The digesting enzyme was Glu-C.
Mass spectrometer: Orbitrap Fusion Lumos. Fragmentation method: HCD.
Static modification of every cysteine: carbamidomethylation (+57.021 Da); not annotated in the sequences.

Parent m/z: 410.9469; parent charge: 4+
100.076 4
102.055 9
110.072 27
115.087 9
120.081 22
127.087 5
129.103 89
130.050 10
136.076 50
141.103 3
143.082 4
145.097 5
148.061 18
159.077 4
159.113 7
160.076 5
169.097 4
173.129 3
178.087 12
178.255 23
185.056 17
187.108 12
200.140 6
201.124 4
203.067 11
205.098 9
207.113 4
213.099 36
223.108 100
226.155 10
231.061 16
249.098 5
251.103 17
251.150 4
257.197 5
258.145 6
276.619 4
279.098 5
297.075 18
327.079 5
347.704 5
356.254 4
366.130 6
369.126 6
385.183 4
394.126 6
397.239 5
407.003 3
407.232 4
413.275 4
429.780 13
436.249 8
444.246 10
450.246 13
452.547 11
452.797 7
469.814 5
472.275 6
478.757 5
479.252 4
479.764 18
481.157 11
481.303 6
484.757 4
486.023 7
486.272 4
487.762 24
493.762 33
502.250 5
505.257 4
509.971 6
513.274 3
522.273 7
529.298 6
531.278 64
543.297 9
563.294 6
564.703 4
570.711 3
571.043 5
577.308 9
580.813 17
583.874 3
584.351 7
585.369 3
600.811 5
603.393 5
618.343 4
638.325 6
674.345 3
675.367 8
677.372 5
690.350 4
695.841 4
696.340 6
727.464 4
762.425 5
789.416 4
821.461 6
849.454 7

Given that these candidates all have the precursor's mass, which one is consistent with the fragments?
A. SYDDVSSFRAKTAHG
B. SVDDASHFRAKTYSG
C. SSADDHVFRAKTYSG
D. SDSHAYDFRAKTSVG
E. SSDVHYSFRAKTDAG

Candidate A: SYDDVSSFRAKTAHG. Matched b and y ion counts: 12 for A, 1 for B, 0 for C, 1 for D and 1 for E.

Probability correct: 0.99
What each peak is: y2 = 213.099, y4 = 385.183, y5 = 513.274, y8^2 = 444.246, y9^2 = 487.762, y10^2 = 531.278, y11^2 = 580.813, y12^2 = 638.325, y13^2 = 695.841, b2 = 251.103, b3 = 366.130, b4 = 481.157, y9-H2O^2 = 478.757, y9-NH3^2 = 479.252, y10-H2O^2 = 522.273, a2 = 223.108, int. YDD = 394.126, imm H = 110.072, imm F = 120.081, imm Y = 136.076, y13^2 isotope = 696.340